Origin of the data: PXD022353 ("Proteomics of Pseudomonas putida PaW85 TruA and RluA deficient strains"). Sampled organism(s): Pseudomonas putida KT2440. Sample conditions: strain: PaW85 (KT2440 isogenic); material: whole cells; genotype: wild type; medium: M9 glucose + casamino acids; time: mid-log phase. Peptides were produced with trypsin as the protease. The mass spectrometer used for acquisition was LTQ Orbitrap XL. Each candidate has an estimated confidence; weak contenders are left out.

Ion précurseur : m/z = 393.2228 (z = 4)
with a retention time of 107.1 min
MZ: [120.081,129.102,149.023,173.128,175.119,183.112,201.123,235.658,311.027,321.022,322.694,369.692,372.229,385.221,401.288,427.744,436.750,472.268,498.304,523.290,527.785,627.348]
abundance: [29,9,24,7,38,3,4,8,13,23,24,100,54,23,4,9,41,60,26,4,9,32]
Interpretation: VRELEAEVAELRR (confidence 99%)
Precursor error: -0.9 ppm
Explained intensity: 63%
Bonds covered: 7 of 12
Organism: Pseudomonas putida
Order taken from the database: V1-E3, A9-R12
Labelled peaks:
120.081,b2-NH3 2+
175.119,y1
322.694,y5 2+
372.229,y6 2+
385.221,b3
427.744,y7-H2O 2+
436.750,y7 2+
472.268,y8 2+
498.304,b4
527.785,y9-H2O 2+
627.348,b5